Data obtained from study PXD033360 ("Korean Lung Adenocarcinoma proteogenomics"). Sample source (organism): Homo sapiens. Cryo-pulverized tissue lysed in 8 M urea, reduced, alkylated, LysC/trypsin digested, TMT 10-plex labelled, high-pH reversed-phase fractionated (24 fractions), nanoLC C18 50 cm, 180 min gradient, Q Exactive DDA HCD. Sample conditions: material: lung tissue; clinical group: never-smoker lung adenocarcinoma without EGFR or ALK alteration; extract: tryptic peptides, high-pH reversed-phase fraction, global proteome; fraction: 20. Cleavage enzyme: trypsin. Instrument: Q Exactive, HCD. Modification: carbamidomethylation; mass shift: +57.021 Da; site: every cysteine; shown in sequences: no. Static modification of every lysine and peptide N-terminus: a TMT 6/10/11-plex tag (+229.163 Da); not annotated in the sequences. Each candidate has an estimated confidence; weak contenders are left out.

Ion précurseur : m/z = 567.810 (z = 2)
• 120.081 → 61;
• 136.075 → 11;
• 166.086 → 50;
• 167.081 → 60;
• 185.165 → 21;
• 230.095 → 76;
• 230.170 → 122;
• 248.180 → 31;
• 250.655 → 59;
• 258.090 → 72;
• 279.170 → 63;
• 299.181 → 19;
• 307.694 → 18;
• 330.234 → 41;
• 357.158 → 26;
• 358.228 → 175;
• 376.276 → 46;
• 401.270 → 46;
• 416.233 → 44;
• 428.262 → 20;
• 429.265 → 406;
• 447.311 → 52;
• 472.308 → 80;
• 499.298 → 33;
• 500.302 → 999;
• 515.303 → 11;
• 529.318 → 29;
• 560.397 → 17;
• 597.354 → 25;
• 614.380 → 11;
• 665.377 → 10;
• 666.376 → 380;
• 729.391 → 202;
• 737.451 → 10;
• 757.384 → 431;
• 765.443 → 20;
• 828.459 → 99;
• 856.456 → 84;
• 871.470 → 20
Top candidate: QAAPCVLF
Assignment confidence: near certain, 99%
Alternatives: none
Modified residues: only the fixed ones
Explained intensity: 77%
Taxon: Homo sapiens
Precursor neutral mass: 1133.605 Da
Termini: one end was not made by the enzyme
Residues the ladder does not order: none
Labelled peaks:
120.081,imm(F)
166.086,y(1)
230.095,int. PC-CO
230.170,whole tag
258.090,int. PC
279.170,y(2)
330.234,a(1)
357.158,int. PCV
358.228,b(1)
401.270,a(2)
429.265,b(2)
472.308,a(3)
500.302,b(3)
597.354,b(4)
729.391,a(5)
757.384,b(5)
828.459,a(6)
856.456,b(6)